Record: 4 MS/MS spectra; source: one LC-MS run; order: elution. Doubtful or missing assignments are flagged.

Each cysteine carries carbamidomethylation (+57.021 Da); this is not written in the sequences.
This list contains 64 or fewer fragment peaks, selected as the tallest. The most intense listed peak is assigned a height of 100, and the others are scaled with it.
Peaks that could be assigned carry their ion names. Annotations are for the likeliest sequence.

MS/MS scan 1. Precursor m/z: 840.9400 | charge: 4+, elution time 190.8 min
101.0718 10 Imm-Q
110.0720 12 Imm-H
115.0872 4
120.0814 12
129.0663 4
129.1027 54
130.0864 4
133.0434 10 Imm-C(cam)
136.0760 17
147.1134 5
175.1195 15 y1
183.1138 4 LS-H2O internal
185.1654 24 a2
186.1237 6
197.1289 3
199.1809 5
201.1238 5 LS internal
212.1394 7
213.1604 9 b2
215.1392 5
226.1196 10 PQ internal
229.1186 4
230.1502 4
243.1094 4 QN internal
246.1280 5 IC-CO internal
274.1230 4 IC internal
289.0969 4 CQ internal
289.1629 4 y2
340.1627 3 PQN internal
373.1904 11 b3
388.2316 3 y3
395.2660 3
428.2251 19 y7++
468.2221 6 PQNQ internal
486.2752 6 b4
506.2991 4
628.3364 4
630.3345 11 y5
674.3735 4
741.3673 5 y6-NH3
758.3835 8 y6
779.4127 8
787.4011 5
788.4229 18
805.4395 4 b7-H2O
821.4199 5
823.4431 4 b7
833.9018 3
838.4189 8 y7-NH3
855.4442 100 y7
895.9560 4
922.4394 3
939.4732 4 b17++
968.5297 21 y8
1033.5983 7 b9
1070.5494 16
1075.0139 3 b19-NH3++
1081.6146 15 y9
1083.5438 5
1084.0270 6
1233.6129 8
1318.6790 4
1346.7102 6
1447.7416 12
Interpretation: VICILSHPIKNTNDANSCQIIIPQNQVNR isolated at M+1 [85%]
Modified residues: only the fixed ones | Elemental formula: C142H239N45O45S2 | Theoretical neutral mass: 3358.7238 Da

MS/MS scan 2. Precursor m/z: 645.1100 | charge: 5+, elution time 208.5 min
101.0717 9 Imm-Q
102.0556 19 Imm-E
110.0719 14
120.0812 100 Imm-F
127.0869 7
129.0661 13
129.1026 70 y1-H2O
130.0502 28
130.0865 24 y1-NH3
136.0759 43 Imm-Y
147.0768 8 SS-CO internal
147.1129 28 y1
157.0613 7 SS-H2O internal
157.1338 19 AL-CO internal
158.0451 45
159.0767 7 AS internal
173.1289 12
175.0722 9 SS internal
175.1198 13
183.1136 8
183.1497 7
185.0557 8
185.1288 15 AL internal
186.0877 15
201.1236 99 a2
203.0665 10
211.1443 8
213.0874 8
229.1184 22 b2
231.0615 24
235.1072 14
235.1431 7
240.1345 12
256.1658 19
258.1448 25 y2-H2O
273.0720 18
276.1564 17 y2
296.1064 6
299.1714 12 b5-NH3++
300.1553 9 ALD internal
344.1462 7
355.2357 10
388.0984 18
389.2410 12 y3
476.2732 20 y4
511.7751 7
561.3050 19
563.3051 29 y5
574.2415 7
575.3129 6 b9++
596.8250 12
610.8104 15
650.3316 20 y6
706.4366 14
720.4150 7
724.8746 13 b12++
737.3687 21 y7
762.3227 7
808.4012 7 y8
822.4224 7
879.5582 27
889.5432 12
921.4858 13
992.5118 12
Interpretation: DIKEKLCYVALDFEQEMAMVASSSSLEK [90%]
Modified residues: only the fixed ones | Elemental formula: C139H225N33O48S3 | Theoretical neutral mass: 3220.5342 Da

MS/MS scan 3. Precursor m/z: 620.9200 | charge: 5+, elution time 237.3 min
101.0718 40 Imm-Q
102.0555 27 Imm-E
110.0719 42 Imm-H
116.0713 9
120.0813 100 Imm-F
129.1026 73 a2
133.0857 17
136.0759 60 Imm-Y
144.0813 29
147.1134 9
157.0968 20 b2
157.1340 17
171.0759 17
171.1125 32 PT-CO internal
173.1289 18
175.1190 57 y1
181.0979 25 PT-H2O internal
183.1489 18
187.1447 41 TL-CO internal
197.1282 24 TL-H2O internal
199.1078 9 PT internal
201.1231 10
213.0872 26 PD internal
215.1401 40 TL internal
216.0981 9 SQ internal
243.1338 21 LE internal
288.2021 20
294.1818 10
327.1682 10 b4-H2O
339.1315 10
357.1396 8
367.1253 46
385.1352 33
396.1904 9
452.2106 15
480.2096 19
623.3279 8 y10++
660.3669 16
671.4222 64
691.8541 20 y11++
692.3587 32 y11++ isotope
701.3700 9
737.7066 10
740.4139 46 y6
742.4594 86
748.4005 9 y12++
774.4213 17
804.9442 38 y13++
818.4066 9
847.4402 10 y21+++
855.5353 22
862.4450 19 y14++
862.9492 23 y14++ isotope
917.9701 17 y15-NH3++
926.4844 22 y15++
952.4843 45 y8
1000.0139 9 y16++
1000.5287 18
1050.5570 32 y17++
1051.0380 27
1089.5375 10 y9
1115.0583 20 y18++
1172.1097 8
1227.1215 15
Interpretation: VGSTSQPTLETFQDLLHRHPDAFYLAR isolated at M+1 [90%]
Modified residues: none | Elemental formula: C139H211N39O42 | Theoretical neutral mass: 3098.5574 Da

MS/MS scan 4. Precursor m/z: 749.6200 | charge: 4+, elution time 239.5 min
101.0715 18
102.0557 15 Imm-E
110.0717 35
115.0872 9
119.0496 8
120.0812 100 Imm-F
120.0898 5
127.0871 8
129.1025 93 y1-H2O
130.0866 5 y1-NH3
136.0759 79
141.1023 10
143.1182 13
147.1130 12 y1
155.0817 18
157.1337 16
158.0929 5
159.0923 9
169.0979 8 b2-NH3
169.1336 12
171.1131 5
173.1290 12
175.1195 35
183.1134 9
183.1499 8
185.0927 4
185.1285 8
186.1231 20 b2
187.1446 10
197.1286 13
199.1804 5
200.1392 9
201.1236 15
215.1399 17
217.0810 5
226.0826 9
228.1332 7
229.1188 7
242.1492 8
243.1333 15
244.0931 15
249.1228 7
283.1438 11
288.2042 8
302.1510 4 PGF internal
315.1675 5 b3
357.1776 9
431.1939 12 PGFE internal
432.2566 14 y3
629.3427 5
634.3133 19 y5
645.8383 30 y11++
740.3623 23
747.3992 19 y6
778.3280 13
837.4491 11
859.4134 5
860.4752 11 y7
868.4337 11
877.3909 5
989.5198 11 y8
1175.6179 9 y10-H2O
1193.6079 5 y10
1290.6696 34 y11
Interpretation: GKEDGKDSEFAAIEN(+0.98)LPGFELLSDREK [65%]; alternatively GKEDGKDSEFAAIENLPGFELLSDREK isolated at M+1 [25%]

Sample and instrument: The biological material was derived from Homo sapiens. Proteins were subjected to digestion with trypsin. How were the ions fragmented? By HCD.